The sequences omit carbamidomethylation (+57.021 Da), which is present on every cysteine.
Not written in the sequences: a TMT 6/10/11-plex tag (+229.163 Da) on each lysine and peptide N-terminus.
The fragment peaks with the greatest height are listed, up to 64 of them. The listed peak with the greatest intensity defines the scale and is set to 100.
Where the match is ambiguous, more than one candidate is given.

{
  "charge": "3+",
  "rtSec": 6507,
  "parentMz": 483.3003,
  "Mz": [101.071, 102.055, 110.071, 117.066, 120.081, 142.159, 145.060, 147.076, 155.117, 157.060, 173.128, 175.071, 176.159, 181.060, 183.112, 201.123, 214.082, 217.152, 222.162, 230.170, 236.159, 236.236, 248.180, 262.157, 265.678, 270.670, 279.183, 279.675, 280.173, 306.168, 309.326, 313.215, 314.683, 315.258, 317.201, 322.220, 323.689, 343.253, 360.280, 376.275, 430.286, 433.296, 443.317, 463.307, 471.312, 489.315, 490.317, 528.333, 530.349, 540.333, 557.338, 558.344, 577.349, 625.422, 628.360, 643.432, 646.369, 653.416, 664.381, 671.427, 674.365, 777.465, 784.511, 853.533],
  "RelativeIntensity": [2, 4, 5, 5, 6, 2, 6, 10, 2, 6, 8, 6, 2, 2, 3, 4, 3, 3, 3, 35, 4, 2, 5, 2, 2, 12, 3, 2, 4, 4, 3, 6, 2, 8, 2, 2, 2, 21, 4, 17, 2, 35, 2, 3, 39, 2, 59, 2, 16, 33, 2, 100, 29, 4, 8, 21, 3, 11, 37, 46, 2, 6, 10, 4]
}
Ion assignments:
558.344 → b3
490.317 → y3
671.427 → b4
471.312 → b2
664.381 → y5
433.296 → y2
230.170 → whole tag
540.333 → b3-H2O
577.349 → y4
343.253 → b1
643.432 → a4
376.275 → y1
530.349 → a3
653.416 → b4-H2O
784.511 → b5
147.076 → int. SS-CO
315.258 → a1
173.128 → int. SI-CO
175.071 → int. SS
145.060 → int. SG
157.060 → int. SS-H2O
777.465 → y6
117.066 → int. SG-CO
853.533 → b6-H2O
201.123 → int. SI
280.173 → y4-H2O++
646.369 → y5-H2O
217.152 → y2++
183.112 → int. SI-H2O
443.317 → a2
101.071 → immonium Q
323.689 → y5-H2O++
Candidate peptides:
- IQSILSSGGK (high, 99%)
Modified residues: only the fixed ones
Elemental formula: C58[13C]8H116N14[15N]2O19
Precursor mass error: -1.5 ppm
Intensity explained: 84%
Bonds covered: 9 of 9
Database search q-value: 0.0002

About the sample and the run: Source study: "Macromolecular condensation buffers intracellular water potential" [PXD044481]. The sample was obtained from Mus musculus. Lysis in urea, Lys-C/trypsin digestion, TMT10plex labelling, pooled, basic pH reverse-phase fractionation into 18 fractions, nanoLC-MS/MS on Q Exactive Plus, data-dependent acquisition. Sample conditions: material: primary lung fibroblasts; tmt channels: control, hypoosmotic, hyperosmotic, low temperature, high temperature (duplicates) mixed in one run. Protease for the digest: trypsin. MS/MS fragmentation: HCD.